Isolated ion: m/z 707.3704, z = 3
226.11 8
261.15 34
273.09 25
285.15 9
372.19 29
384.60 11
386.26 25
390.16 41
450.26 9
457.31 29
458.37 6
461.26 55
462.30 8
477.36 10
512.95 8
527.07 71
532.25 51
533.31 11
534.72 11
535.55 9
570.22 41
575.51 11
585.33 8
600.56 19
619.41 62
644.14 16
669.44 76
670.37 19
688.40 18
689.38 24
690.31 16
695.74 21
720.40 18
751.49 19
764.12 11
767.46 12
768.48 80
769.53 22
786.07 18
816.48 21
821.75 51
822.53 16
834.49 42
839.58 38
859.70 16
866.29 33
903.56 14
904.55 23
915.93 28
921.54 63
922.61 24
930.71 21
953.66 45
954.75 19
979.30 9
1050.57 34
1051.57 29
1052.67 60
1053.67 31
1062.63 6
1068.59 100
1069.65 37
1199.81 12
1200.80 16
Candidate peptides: {"[Carbamidomethyl]-SQIALVVANVFSNTSAAENK": "70%", "another sequence or form": "30%"}
Measured neutral mass: 2119.089 Da
Fragment matches: 1068.59 y10, 768.48 b7, 669.44 b6, 527.07 b10 2+, 921.54 y9, 619.41 y6, 1052.67 b10, 461.26 y4, 532.25 y5, 821.75 b16-H2O 2+, 953.66 b9, 834.49 y8, 390.16 y3, 839.58 b8, 1069.65 y10 M+1, 261.15 y2, 866.29 b17 2+, 1053.67 b10 M+1, 457.31 b4, 372.19 y3-H2O, 273.09 b2, 386.26 b3, 922.61 y9 M+1, 769.53 b7 M+1, 816.48 y8-H2O, 930.71 b18 2+, 954.75 b9 M+1, 751.49 b14 2+ or b7-NH3, 670.37 b6 M+1, 600.56 b11 2+, 786.07 b15-H2O 2+, 720.40 y7, 644.14 b12 2+, 903.56 y9-H2O, 1199.81 b11, 575.51 y11-H2O 2+, 534.72 y10 2+, 533.31 y5 M+1, 462.30 y4 M+1, 458.37 b4 M+1

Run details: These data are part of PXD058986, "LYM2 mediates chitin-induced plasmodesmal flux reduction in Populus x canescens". Species sampled: Populus tremula x Populus alba. The study asks whether poplar LYM2 paralogs and PcLYM2-2 splice variants are made as proteins and bind chitin. Leaf protein extracts of soil-grown grey poplar were enriched on chitin magnetic beads, and the pull-downs were separated by SDS-PAGE, digested in-gel and analysed by LC-MS/MS; there is no control group. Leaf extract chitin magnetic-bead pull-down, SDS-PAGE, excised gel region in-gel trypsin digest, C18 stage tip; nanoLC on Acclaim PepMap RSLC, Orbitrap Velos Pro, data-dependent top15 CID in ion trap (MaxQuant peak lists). Sample conditions: strain: INRA 717-1B4; material: leaf; extract: chitin bead affinity pull-down, SDS-PAGE gel slice in-gel tryptic digest. The protease here was trypsin. What were the spectra measured on? LTQ Orbitrap Velos. Fragment masses are of low resolution, good to about 0.5 m/z.